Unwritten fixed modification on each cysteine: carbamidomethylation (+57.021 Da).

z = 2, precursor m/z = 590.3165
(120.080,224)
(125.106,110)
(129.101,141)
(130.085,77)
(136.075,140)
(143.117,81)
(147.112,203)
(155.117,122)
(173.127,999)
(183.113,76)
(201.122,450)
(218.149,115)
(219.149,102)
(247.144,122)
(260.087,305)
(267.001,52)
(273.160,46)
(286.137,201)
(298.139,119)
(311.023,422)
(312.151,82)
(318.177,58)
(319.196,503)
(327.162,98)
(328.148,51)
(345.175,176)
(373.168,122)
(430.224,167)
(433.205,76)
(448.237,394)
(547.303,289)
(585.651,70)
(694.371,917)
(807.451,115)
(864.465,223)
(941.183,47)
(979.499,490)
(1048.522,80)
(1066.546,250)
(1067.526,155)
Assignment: LSDGLFVETAK, probability 0.99
Modifications: none
Elemental formula: C53H86N12O18
Monoisotopic mass: 1178.6183 Da
Share of listed intensity explained: 83%
Backbone bonds with an ion: 10 of 10
From protein: Isocitrate dehydrogenase [NAD] subunit 2, mitochondrial (DASC09_009100, A0AAV5QGK1)
Location: 208-218
Residues the ladder does not order: none
Fragment assignments:
(120.080,224) <Imm-F>
(125.106,110) <?>
(129.101,141) <y1-H2O>
(130.085,77) <y1-NH3>
(136.075,140) <?>
(143.117,81) <?>
(147.112,203) <y1>
(155.117,122) <?>
(173.127,999) <a2>
(183.113,76) <b2-H2O>
(201.122,450) <b2>
(218.149,115) <y2>
(219.149,102) <internal-FV-CO>
(247.144,122) <internal-FV>
(260.087,305) <internal-SDG>
(267.001,52) <?>
(273.160,46) <?>
(286.137,201) <internal-DGL>
(298.139,119) <b3-H2O>
(311.023,422) <?>
(312.151,82) <?>
(318.177,58) <internal-GLF>
(319.196,503) <y3>
(327.162,98) <?>
(328.148,51) <?>
(345.175,176) <a4>
(373.168,122) <b4>
(430.224,167) <y4-H2O>
(433.205,76) <internal-DGLF>
(448.237,394) <y4>
(547.303,289) <y5>
(585.651,70) <?>
(694.371,917) <y6>
(807.451,115) <y7>
(864.465,223) <y8>
(941.183,47) <?>
(979.499,490) <y9>
(1048.522,80) <y10-H2O>
(1066.546,250) <y10>
(1067.526,155) <?>

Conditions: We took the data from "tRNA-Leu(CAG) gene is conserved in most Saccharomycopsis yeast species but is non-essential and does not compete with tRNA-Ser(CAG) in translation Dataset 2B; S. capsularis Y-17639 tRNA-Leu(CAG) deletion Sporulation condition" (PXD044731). Species: Saccharomycopsis capsularis. Experimental condition: strain: NRRL Y-17639; genotype: tRNA-Leu(CAG) deletion; material: cells; treatment: sporulation condition; medium: YM agar; time: 24 days at 25 °C. Proteolysis was carried out with trypsin. The spectra were recorded on Q Exactive. Fragments with a clear isotope pattern were recalculated as singly charged ions.